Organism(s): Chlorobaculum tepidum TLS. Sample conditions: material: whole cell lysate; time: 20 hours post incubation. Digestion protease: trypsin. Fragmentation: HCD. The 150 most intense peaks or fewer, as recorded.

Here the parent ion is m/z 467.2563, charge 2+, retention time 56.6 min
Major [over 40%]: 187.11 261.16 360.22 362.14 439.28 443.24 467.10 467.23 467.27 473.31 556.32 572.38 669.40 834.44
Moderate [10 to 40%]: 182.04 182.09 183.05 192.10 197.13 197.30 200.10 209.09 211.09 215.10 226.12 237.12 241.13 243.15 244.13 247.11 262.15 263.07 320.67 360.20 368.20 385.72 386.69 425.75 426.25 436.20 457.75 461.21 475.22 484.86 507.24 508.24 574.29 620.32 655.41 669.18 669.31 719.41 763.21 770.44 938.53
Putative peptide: VDM[Oxidation]VLVNK, probability 99%
Modified residues: oxidation on M3
Chemical formula: C40H72N10O13S
Calculated mass: 932.5001 Da
Intensity explained: 35%
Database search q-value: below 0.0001
Protein's organism: Chlorobaculum tepidum
Precursor neutral mass: 932.498 Da
Residues the ladder does not order: N7-K8
Annotated peaks: 187.11 [a2]; 215.10 [b2]; 243.15 [y2-H2O]; 244.13 [y2-NH3]; 261.16 [y2]; 360.22 [y3]; 362.14 [b3]; 461.21 [b4]; 473.31 [y4]; 475.22 [internal-DM[Oxidation]VL]; 572.38 [y5]; 574.29 [b5]; 655.41 [y6-CH4SO]; 719.41 [y6]; 770.44 [y7-CH4SO]; 834.44 [y7]